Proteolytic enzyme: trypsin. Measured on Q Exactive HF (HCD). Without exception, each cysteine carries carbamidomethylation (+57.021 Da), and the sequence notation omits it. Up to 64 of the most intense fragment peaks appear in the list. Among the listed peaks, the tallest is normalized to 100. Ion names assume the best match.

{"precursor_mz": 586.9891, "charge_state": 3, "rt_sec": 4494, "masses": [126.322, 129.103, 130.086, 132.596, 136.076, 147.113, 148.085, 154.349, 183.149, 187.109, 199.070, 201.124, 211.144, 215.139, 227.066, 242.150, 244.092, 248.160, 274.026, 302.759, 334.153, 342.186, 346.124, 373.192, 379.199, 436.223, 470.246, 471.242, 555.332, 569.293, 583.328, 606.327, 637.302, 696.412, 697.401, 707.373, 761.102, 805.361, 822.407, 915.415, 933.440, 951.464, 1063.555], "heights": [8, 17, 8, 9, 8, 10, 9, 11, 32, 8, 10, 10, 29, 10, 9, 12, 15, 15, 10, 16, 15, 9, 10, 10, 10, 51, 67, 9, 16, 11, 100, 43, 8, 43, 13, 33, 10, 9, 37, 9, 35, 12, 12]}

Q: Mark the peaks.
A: y1-H2O at 129.103 | y1-NH3 at 130.086 | y1 at 147.113 | a2 at 183.149 | b2 at 211.144 | internal-QL at 242.150 | internal-QD at 244.092 | y2 at 248.160 | b3 at 342.186 | internal-LMQ at 373.192 | y3 at 379.199 | y4 at 436.223 | b4 at 470.246 | a5 at 555.332 | b5 at 583.328 | y6 at 606.327 | b6 at 696.412 | y7 at 707.373 | y8 at 822.407 | y9-NH3 at 933.440 | y10 at 1063.555

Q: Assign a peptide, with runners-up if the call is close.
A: PLMQLIIQDTGIGMTK
Assignment confidence: confident, 99%

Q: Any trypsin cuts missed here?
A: No missed cleavages.